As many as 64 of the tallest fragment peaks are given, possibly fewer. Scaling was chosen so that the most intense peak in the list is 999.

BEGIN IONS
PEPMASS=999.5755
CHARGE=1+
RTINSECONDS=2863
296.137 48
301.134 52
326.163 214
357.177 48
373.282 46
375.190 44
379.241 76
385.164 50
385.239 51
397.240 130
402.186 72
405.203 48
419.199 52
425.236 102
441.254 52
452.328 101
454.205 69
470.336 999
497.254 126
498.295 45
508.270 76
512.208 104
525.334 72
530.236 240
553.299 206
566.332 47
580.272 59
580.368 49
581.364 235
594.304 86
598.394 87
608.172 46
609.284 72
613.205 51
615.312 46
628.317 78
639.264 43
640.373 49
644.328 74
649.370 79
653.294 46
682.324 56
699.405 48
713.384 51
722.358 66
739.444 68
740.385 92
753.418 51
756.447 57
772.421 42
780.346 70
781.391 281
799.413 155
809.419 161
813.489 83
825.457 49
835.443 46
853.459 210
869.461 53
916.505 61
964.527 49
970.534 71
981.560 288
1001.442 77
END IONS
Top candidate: WGGTQPLLK
Reliability: very strong
Modifications: none
Calculated mass: 998.5549 Da
Share of listed intensity explained: 44%
Bonds covered: 8 of 8
From protein: Transmembrane protein 234 (TMEM234, Q8WY98)
Annotated peaks: 373.282: y3, 470.336: y4, 598.394: y5, 756.447: y7, 813.489: y8, 301.134: b3, 402.186: b4, 530.236: b5, 740.385: b7, 853.459: b8, 452.328: y4-H2O, 581.364: y5-NH3, 739.444: y7-NH3, 609.284: b6-H2O, 722.358: b7-H2O, 835.443: b8-H2O, 825.457: a8, 981.560: prec-H2O

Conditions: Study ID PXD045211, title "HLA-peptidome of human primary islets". This sample is of Homo sapiens origin. Sample conditions: material: pancreatic islets; clinical group: non-diabetic donor; treatment: none (untreated); extract: HLA class I-bound peptides (W6/32 immunoprecipitation). No protease digestion was performed before the peptides were measured. For these measurements the instrument was timsTOF SCP.